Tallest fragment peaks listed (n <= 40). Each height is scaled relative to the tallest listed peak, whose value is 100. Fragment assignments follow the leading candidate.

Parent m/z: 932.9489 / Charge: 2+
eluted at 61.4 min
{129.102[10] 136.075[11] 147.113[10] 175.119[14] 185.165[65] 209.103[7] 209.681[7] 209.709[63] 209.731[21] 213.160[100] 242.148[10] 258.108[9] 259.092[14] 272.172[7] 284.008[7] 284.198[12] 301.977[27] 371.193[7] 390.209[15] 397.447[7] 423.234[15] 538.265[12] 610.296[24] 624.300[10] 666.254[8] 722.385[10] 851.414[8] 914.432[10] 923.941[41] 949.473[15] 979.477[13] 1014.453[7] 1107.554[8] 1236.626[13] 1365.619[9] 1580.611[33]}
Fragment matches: 175.12 (y(1)), 423.23 (y(3)), 538.27 (y(4)), 722.39 (y(6)), 851.41 (y(7)), 979.48 (y(8)), 1236.63 (y(10)), 259.09 (b(2)), 610.30 (y(10)-NH3 2+), 923.94 (prec-H2O 2+), 371.19 (int EIQ)
Top hit: EEIQEEKQEAIDTFR (99%)
Elemental formula: C79H125N21O31
Mass error: -1.0 ppm
Explained intensity: 26%
Measured neutral mass: 1863.883 Da

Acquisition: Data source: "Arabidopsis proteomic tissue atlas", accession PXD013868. Sample from Arabidopsis thaliana. Conditions of this sample: strain: Columbia-0; genotype: wild type. The proteins had been digested by trypsin. Setup: Q Exactive HF, HCD.